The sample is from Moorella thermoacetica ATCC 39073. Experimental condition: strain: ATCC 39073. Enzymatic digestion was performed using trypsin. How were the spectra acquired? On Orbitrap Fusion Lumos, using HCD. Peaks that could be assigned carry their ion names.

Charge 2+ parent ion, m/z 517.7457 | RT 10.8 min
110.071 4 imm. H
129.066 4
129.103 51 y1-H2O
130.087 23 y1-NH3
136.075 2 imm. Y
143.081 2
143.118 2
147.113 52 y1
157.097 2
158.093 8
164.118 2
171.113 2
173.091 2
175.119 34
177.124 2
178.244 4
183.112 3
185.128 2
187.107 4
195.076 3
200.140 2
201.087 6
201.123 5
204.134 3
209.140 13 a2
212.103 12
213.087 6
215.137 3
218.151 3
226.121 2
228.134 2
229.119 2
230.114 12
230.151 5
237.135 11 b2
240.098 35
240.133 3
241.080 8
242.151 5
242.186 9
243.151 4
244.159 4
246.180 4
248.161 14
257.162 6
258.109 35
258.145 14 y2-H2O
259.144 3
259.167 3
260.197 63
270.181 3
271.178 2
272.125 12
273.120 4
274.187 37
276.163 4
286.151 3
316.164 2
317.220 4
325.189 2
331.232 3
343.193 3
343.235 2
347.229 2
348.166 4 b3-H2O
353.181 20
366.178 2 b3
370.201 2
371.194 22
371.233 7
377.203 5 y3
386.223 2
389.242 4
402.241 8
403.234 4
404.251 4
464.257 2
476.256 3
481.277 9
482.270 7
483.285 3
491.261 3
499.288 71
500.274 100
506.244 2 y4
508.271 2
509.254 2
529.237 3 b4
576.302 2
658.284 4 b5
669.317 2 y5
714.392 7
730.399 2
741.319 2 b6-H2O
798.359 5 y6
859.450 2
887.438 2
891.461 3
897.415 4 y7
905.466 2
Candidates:
1. HVEYETEK: high
Elemental formula: C45H67N11O17
Explained intensity: 22%
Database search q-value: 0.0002
Termini: one end was not made by the enzyme